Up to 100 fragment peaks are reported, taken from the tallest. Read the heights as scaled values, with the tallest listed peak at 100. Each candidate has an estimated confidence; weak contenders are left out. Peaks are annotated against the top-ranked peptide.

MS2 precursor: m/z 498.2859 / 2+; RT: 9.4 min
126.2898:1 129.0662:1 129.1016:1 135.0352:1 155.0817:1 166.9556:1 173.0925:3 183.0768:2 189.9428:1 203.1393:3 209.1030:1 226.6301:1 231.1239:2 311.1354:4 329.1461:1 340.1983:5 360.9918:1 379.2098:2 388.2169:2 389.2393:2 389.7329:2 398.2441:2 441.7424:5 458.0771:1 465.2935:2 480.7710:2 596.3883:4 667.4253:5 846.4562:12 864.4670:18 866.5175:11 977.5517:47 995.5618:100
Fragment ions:
a(2): 173.0925
b(2)-H2O: 183.0768
y(2): 203.1393
b(3)-H2O: 311.1354
b(3): 329.1461
y(3): 340.1983
b(7)-H2O 2+: 388.2169
y(7)-NH3 2+: 389.7329
y(7) 2+: 398.2441
int. AKKH: 465.2935
y(5): 596.3883
y(6): 667.4253
b(8)-H2O: 846.4562
b(8): 864.4670
y(8): 866.5175
parent: 995.5618
Suggested sequence: EAQAKKHAL
Confidence: confident, 99%
Other contenders: none found
Chemical formula: C43H74N14O13
Mass error: +1.3 ppm
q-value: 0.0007
Precursor neutral mass: 994.557 Da
Order not fixed by the main ion series: none

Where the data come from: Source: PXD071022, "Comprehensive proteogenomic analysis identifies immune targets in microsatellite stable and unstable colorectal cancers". The sample originates from Homo sapiens. Sample details: material: primary tumor tissue (colon); clinical group: colorectal signet ring cell carcinoma; extract: HLA class I peptides (W6/32 immunoprecipitation). Data were acquired on peptides that had not been treated with a protease. Which instrument? Orbitrap Ascend.